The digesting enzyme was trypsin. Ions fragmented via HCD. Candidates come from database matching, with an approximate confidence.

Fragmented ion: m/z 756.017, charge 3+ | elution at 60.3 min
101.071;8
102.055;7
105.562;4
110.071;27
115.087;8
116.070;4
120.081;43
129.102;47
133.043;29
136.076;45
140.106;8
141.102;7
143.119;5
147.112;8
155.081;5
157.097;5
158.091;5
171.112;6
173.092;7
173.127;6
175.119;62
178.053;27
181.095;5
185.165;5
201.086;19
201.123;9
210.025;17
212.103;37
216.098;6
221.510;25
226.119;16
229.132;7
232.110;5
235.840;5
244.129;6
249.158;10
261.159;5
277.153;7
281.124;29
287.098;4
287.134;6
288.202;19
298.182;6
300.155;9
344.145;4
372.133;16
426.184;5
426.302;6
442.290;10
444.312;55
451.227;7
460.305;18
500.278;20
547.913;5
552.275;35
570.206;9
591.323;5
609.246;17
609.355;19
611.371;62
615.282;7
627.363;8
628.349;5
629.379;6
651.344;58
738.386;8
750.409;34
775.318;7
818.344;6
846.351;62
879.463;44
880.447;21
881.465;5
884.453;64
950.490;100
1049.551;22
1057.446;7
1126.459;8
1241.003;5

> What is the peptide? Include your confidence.
YINHSC[Carbamidomethyl]APNC[Carbamidomethyl]VAEVVTFER 99%

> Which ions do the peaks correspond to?
175.119  y1
451.227  y3
226.119  y3^2+
552.275  y4
651.344  y5
750.409  y6
879.463  y7
950.490  y8
1049.551  y9
277.153  b2
615.282  b5
775.318  b6
846.351  b7
1057.446  b9
609.246  b10^2+
158.091  y1-17
287.134  y2-17
249.158  a2
143.119  int(VA-28)
171.112  int(VA)
173.092  int(AE-28)
173.127  int(VT-28)
201.086  int(AE)
201.123  int(VT)
212.103  int(PN)
300.155  int(VAE)
372.133  int(PNC[Carbamidomethyl])
102.055  Imm-E
110.071  Imm-H
120.081  Imm-F
133.043  Imm-C(cam)
136.076  Imm-Y